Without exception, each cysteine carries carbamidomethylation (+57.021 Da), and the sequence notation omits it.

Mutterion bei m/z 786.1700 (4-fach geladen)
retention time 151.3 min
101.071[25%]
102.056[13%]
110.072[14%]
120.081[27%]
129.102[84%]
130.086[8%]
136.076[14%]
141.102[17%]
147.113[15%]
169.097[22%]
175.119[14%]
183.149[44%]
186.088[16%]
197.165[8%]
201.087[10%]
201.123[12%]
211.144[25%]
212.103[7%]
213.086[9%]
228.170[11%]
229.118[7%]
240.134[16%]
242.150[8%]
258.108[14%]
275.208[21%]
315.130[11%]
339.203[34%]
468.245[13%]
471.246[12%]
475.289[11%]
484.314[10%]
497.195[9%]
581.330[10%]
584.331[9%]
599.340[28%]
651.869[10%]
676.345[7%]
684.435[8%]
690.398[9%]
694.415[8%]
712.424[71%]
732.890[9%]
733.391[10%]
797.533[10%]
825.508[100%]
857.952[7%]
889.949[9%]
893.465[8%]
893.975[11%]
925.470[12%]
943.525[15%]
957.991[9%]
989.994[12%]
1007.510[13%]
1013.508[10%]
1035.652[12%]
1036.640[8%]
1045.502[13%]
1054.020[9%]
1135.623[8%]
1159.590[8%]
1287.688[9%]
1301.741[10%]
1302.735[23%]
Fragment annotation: 101.071 [imm Q], 102.056 [imm E], 129.102 [y1-H2O], 130.086 [y1-NH3], 147.113 [y1], 275.208 [y2], 315.130 [int(EAN)], 339.203 [int(PLQ)], 468.245 [int(PLQE)], 471.246 [int(LELD)], 475.289 [y4], 484.314 [b4], 581.330 [b5-H2O], 599.340 [b5], 676.345 [y12++], 694.415 [b6-H2O], 712.424 [b6], 732.890 [y13++], 733.391 [y13++ M+1], 825.508 [b7], 857.952 [y16-CH4SO++], 889.949 [y16++], 893.465 [y17-CH4SO++], 925.470 [y17++], 943.525 [y9-CH4SO], 957.991 [y18-CH4SO++], 989.994 [y18++], 1007.510 [y9], 1035.652 [b9], 1045.502 [y19-NH3++], 1054.020 [y19++], 1135.623 [y10], 1287.688 [y12-CH4SO]
What it could be:
1) KLELDILPLQEANAELSEKSGM(ox)LQAEKK	0.99
Mods: oxidation on M22 | Formula: C136H233N35O47S | Calculated mass: 3140.6639 Da | Matched intensity: 60% | Protein: Nucleoprotein TPR (TPR, P12270) | Measured neutral mass: 3140.651 Da | Order taken from the database: K1-L4, P8-L9, N13-E15, S17-E18, S20-Q24, A25-E26

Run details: Sample origin: Homo sapiens. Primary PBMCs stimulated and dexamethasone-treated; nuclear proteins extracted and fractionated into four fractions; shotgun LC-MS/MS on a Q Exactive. Recorded for this sample: material: peripheral blood mononuclear cells; treatment: inflammatory stimulation plus dexamethasone; extract: nuclear proteins; method: Q Exactive LC-MS/MS. The protease used was trypsin. The experiment used HCD for fragmentation.